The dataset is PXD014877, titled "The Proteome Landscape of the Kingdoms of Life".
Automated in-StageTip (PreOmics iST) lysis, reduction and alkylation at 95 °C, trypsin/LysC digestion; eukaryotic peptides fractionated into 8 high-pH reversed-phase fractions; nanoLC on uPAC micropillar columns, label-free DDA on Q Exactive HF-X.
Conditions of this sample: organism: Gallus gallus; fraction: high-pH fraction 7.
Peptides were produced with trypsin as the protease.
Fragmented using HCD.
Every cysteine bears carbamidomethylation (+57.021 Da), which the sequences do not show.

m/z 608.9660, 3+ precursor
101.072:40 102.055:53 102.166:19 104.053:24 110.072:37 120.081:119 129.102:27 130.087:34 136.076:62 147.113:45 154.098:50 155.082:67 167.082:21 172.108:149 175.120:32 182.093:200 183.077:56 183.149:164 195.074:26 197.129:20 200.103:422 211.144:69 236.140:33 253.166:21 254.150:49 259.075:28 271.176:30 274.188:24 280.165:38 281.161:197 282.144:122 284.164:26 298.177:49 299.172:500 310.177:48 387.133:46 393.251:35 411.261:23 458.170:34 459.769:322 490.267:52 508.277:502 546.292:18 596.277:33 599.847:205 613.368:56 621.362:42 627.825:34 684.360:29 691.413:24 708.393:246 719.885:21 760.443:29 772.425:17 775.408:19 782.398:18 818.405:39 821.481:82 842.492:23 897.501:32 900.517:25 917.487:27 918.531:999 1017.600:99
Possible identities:
  [Gln->pyro-Glu]-QM[Oxidation]QALYGHHFPIEVR	probable
Modified residues: cyclisation to pyroglutamate on the N-terminus and oxidation on M2; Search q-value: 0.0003; Measured neutral mass: 1823.876 Da
Fragment ions:
  101.072 imm Q
  102.055 imm E
  104.053 imm M
  110.072 imm H
  120.081 imm F
  136.076 imm Y
  175.120 y1
  259.075 b2
  274.188 y2
  387.133 b3
  458.170 b4
  546.292 y9^2
  613.368 y5
  627.825 y10^2
  684.360 y11^2
  719.885 y12^2
  760.443 y6
  775.408 y13-NH3^2
  897.501 y7
Another precursor seems to contribute: QAVPISIPTYK [z=2] - y1 147.113, b2 200.103, b3 299.172, y2 310.177, y4 508.277, y5 621.362, y6 708.393, y7 821.481, y8 918.531, y9 1017.600